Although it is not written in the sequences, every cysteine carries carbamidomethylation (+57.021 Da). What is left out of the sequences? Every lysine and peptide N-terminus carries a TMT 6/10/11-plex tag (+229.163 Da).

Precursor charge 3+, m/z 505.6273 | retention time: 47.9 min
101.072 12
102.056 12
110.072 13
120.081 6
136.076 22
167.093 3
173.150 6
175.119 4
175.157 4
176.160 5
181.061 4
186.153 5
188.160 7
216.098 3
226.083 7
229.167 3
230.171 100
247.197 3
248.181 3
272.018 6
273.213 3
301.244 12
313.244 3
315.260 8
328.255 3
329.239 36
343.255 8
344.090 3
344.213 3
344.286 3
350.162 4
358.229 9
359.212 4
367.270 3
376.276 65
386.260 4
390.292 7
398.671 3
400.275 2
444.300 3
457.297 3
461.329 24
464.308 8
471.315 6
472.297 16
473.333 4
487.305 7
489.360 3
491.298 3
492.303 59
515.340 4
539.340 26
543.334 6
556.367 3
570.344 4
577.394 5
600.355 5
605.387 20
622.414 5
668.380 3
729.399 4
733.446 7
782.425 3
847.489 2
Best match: VYLQNEYK
Match confidence: secure, 99%
Not ruled out: none
Molecular formula: C65[13C]8H113N13[15N]2O19 | Error: +3.6 ppm | Share of listed intensity explained: 61% | Backbone bonds with an ion: 7 of 7 | Protein match: Leucine-rich PPR motif-containing protein, mitochondrial (Lrpprc, Q6PB66) | Residues: 170-177 | Observed mass: 1513.860 Da
Fragment assignments: 101.072: imm Q | 102.056: imm E | 136.076: imm Y | 230.171: intact tag | 301.244: a1 | 329.239: b1 | 376.276: y1 | 464.308: a2 | 492.303: b2 | 539.340: y2 | 577.394: a3 | 605.387: b3 | 668.380: y3 | 733.446: b4 | 782.425: y4 | 847.489: b5

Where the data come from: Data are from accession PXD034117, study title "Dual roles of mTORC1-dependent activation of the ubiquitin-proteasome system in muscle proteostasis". Sample species: Mus musculus. Conditions of this sample: material: skeletal muscle. Proteins were subjected to digestion with trypsin. Instrument used: Q Exactive HF.